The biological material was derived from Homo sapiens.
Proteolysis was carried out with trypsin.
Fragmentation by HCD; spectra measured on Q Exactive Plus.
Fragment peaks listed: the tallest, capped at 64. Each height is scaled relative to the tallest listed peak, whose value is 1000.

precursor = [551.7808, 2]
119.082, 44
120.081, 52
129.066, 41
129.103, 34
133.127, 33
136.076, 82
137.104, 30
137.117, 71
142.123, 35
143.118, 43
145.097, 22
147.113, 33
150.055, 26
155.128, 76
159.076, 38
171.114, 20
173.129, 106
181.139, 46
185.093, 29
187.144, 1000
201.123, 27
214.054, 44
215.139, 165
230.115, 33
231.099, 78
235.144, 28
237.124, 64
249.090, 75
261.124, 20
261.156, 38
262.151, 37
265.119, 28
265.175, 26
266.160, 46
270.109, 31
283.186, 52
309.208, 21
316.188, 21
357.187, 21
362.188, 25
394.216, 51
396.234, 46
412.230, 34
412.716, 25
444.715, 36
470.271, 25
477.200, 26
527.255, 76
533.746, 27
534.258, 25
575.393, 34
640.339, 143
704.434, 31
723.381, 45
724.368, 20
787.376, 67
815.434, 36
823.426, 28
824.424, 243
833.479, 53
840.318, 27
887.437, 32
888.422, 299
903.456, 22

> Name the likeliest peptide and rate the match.
TITM[Oxidation]LDEQK[Label:13C(6)15N(2)]
P(correct): 99%
Other contenders: none

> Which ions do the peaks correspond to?
- y1-H2O, 137.117
- y1, 155.128
- a2, 187.144
- b2, 215.139
- int. TM[Oxidation], 249.090
- y2-H2O, 265.175
- y2-NH3, 266.160
- y2, 283.186
- b3, 316.188
- y3-H2O, 394.216
- y3, 412.230
- y7-CH4SO++, 412.716
- y7++, 444.715
- int. TM[Oxidation]LD, 477.200
- y4, 527.255
- y5, 640.339
- y6-CH4SO, 723.381
- y6, 787.376
- y7-CH4SO, 824.424
- y7, 888.422

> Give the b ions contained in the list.
b2 and b3.

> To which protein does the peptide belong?
Synaptosomal-associated protein 23 (SNAP23, O00161), residues 41 to 49.